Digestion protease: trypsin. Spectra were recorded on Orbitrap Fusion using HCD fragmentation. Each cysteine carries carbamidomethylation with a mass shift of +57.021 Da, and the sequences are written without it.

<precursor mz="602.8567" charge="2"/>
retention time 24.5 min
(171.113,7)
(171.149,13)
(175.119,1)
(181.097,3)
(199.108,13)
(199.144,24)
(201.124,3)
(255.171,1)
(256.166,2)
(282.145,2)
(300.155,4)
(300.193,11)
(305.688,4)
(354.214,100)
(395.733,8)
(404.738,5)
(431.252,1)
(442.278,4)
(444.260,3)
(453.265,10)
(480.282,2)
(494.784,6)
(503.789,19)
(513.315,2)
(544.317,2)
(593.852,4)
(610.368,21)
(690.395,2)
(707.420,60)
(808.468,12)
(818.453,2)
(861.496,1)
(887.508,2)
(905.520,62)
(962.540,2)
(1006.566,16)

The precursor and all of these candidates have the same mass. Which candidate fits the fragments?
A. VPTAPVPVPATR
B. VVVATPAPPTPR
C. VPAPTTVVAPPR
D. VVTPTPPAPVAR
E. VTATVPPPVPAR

The peptide is VVTPTPPAPVAR (D). Series b and y, matched ions: 2 for A, 4 for B, 1 for C, 15 for D and 3 for E.

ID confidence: 99%
Assignments: 171.113 -> int VA, 171.149 -> a2, 175.119 -> y1, 181.097 -> int TP-H2O, 199.108 -> int TP, 199.144 -> b2, 201.124 -> int VT, 282.145 -> int TPT-H2O, 300.155 -> int TPT, 300.193 -> b3, 305.688 -> y6++, 354.214 -> y7++, 395.733 -> y8-H2O++, 404.738 -> y8++, 442.278 -> y4, 444.260 -> y9-H2O++, 453.265 -> y9++, 480.282 -> b5-H2O, 494.784 -> y10-H2O++, 503.789 -> y10++, 513.315 -> y5, 544.317 -> y11-H2O++, 593.852 -> precursor-H2O++, 610.368 -> y6, 690.395 -> y7-NH3, 707.420 -> y7, 808.468 -> y8, 887.508 -> y9-H2O, 905.520 -> y9, 1006.566 -> y10